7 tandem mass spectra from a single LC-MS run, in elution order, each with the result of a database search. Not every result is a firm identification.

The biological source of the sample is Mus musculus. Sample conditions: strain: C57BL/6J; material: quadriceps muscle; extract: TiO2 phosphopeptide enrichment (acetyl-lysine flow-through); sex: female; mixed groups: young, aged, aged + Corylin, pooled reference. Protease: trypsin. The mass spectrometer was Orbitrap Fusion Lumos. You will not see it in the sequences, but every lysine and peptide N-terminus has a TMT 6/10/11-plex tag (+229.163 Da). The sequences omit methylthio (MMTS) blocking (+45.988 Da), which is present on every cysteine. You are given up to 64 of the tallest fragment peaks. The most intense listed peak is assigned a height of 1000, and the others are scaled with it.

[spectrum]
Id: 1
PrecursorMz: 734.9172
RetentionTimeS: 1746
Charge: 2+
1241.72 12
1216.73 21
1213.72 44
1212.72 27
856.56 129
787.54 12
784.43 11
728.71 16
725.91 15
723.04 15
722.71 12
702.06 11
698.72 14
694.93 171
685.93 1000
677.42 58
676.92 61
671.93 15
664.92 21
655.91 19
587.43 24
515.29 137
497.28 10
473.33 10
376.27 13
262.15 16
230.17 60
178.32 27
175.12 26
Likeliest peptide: KSLS[Phospho]PGVSR
Estimated confidence: confident
Lower-ranked matches: none
Assigned peaks: p-H3PO4++ = 685.93; y5 = 515.29; b4-H3PO4 = 856.56; tag ion = 230.17; y1 = 175.12; b1 = 587.43; y2 = 262.15; p-H2O++ = 725.91; b3 = 787.54; y8-H3PO4 = 784.43; y5-H2O = 497.28

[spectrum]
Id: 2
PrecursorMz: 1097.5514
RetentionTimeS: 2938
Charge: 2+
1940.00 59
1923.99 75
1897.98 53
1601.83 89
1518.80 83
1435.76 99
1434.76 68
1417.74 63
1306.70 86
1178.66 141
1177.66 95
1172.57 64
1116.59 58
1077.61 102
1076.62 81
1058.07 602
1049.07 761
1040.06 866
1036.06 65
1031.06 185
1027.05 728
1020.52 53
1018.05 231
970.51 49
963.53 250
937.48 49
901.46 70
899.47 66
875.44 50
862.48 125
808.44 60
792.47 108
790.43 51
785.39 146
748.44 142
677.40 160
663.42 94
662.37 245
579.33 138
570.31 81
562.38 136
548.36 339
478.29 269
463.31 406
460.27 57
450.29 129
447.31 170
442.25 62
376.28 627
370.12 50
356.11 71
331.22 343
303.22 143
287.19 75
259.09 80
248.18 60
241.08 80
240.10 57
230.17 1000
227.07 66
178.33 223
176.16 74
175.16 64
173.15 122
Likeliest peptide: TFTT[Phospho]QETITNAETAK
Estimated confidence: fairly confident
Lower-ranked matches: TFTTQET[Phospho]ITNAETAK, doubtful
Too few site-determining ions to place the modification firmly.
Assigned peaks for the leading candidate: tag ion = 230.17; y1 = 376.28; b1 = 331.22; y3 = 548.36; b2 = 478.29; y7 = 963.53; b4-H3PO4 = 662.37; y2 = 447.31; y4 = 677.40; a1 = 303.22; y5 = 748.44; b3 = 579.33; a2 = 450.29; y6 = 862.48; y8 isotope = 1077.61; y11 isotope = 1435.76; y9 = 1177.66; y10 = 1306.70; y8 = 1076.62; y11 = 1434.76; y11-NH3 = 1417.74; b2-H2O = 460.27; b7-H3PO4 = 1020.52; b5-H3PO4 = 790.43

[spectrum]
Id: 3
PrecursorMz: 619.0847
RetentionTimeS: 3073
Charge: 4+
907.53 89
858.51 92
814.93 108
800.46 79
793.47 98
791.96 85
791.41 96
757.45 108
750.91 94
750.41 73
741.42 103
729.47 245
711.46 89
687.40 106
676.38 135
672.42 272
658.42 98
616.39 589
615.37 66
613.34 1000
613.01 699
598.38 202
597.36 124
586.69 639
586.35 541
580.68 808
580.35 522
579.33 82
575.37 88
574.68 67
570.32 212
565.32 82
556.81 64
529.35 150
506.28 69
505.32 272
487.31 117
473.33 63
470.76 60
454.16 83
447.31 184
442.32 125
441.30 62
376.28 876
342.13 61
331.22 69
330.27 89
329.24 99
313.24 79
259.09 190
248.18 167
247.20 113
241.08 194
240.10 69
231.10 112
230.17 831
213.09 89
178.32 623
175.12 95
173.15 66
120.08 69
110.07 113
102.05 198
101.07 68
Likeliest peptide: VISSIEQKTS[Phospho]ADGNEK
Estimated confidence: tentative
Lower-ranked matches: VISSIEQKT[Phospho]SADGNEK, tentative
Too few site-determining ions to place the modification firmly.
Assigned peaks for the leading candidate: y1 = 376.28; tag ion = 230.17; b4 = 616.39; y2 = 505.32; b8++ = 672.42; b5 = 729.47; b4-H2O = 598.38; imm(E) = 102.05; b3 = 529.35; y4 = 676.38; b2 = 442.32; internal EQK-H2O = 597.36; y2-H2O = 487.31; b10-H3PO4++ = 757.45; b1 = 329.24; y5 = 791.41; b6 = 858.51; b5-H2O = 711.46; imm(Q) = 101.07; internal EQK = 615.37

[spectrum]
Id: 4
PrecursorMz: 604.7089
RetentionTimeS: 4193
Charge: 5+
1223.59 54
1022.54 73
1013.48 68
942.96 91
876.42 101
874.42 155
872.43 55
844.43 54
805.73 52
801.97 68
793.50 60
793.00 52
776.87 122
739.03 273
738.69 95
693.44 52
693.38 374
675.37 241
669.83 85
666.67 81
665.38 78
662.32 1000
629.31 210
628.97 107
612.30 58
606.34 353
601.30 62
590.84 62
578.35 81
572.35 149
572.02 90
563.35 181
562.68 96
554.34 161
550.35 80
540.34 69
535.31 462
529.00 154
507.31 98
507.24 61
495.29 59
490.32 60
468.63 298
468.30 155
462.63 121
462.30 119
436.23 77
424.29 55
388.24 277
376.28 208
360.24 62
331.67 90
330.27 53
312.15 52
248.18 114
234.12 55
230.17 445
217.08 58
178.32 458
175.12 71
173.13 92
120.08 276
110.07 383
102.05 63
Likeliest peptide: GTFASLSELHCDKLHVDPENFR
Estimated confidence: confident
Lower-ranked matches: none
Assigned peaks: y5 = 662.32; b3 = 535.31; tag ion = 230.17; imm(H) = 110.07; b5 = 693.38; b4 = 606.34; b2 = 388.24; imm(F) = 120.08; b5-H2O = 675.37; y13+++ isotope = 629.31; y12++ = 874.42; y13+++ = 628.97; y7 = 876.42; a3 = 507.31; y16+++ = 738.69; y13++ = 942.96; y5++ = 331.67; a4 = 578.35; y14+++ = 666.67; a5 = 665.38; y3 = 436.23; b8 = 1022.54; y1 = 175.12; y8 = 1013.48; imm(E) = 102.05; a2 = 360.24; p-NH3^5 = 601.30; y8++ = 507.24; internal SE = 217.08; internal VDP = 312.15

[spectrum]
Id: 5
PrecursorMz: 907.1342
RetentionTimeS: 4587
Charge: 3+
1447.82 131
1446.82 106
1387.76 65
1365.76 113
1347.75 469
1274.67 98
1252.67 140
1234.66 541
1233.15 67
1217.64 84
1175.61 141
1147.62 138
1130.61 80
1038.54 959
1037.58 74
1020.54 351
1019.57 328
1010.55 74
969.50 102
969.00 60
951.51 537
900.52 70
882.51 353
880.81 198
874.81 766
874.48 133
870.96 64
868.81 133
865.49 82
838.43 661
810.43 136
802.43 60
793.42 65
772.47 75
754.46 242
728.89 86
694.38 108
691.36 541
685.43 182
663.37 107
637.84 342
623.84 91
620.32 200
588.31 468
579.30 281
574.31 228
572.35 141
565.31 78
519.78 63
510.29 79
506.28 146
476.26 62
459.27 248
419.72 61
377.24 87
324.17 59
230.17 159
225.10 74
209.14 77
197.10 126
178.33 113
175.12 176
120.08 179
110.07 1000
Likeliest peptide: FENAFLSHVISQHQS[Phospho]LLGNIR
Estimated confidence: fairly confident
Lower-ranked matches: FENAFLSHVIS[Phospho]QHQSLLGNIR, doubtful
Too few site-determining ions to place the modification firmly.
Assigned peaks for the leading candidate: imm(H) = 110.07; b7 = 1038.54; b5 = 838.43; y11-H3PO4 = 1234.66; b4 = 691.36; b6 = 951.51; y12-H3PO4 = 1347.75; b8++ = 588.31; y8-H3PO4 = 882.51; b7-H2O = 1020.54; b9++ = 637.84; y9-H3PO4 = 1019.57; b8-H2O++ = 579.30; y4 = 459.27; y7-H3PO4 = 754.46; b3 = 620.32; y6 = 685.43; imm(F) = 120.08; y1 = 175.12; tag ion = 230.17; b2 = 506.28; b8 = 1175.61; y5 = 572.35; y10-H3PO4 = 1147.62; a5 = 810.43; p-H3PO4+++ = 874.48; y13-H3PO4 isotope = 1447.82; internal SH-CO = 197.10; b10++ = 694.38; a4 = 663.37; y13-H3PO4 = 1446.82; b15-H3PO4++ isotope = 969.50; b9 = 1274.67; b1 = 377.24; b11-H2O++ = 728.89; y9-H3PO4++ = 510.29; internal SH = 225.10; a7 = 1010.55; b10 = 1387.76; b15-H3PO4++ = 969.00; internal SHV = 324.17

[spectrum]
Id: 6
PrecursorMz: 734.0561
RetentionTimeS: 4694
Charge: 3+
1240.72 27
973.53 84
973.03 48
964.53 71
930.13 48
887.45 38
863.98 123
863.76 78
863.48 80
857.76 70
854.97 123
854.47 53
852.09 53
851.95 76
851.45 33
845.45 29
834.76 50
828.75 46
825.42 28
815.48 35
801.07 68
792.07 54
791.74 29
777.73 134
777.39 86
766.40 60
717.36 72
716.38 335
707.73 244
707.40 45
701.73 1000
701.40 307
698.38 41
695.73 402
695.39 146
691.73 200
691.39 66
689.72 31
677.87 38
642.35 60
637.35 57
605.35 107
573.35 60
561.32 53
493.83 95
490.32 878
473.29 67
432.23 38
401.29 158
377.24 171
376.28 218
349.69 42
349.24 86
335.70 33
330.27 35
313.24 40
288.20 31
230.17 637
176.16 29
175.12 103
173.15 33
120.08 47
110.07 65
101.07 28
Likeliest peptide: FPSHFSS[Phospho]DLKDLLR
Estimated confidence: tentative
Lower-ranked matches: FPSHFS[Phospho]SDLKDLLR, tentative
Too few site-determining ions to place the modification firmly.
Assigned peaks for the leading candidate: tag ion = 230.17; p-H3PO4+++ = 701.40; b1 = 377.24; y3 = 401.29; y13-H3PO4++ isotope = 863.98; y1 = 175.12; y6++ = 493.83; a1 = 349.24; y13-H3PO4++ = 863.48; imm(H) = 110.07; b3 = 561.32; imm(F) = 120.08; b4++ = 349.69; b4 = 698.38; b11-H3PO4++ = 851.45; y2 = 288.20; b5 = 845.45

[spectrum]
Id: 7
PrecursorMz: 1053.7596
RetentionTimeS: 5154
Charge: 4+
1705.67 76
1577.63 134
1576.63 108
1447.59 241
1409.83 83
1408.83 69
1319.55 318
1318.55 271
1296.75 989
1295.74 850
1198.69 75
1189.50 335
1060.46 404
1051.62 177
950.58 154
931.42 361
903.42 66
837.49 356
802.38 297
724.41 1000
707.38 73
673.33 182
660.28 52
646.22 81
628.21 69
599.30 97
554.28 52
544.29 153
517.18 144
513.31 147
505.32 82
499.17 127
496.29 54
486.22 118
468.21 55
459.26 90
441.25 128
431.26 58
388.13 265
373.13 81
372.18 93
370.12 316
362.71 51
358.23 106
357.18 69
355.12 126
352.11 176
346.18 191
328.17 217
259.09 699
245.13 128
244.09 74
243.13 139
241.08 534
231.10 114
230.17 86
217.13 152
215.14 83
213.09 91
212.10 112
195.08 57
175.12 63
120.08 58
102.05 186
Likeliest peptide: QGEEEEEEEEEEEEEILEENLLPFTIIPNPLAGR
Estimated confidence: confident
Lower-ranked matches: none
Assigned peaks: y7 = 724.41; y12 isotope = 1296.75; y12 = 1295.74; internal EE = 259.09; internal EE-H2O = 241.08; b7 = 1060.46; b6 = 931.42; y8 = 837.49; b8 = 1189.50; b9 isotope = 1319.55; internal EEE-H2O = 370.12; b5 = 802.38; b9 = 1318.55; internal EEE = 388.13; b10 = 1447.59; internal PFT-H2O = 328.17; internal PFT = 346.18; imm(E) = 102.05; b4 = 673.33; y10 = 1051.62; y9 = 950.58; b3 = 544.29; internal PF-CO = 217.13; y5 = 513.31; internal EEEE = 517.18; internal EI = 243.13; b11 isotope = 1577.63; internal PF = 245.13; internal EEN-H2O = 355.12; internal LEEN = 486.22; internal EE-CO = 231.10; internal PN = 212.10; b11 = 1576.63; b1 = 358.23; internal EEI = 372.18; internal LPFT = 459.26; tag ion = 230.17; internal TI = 215.14; y13 isotope = 1409.83; internal EEN = 373.13; b12 = 1705.67; y11 = 1198.69; internal EN = 244.09; y7-NH3 = 707.38; y13 = 1408.83; internal ENL = 357.18; a6 = 903.42; y1 = 175.12; imm(F) = 120.08; y5-NH3 = 496.29; y7++ = 362.71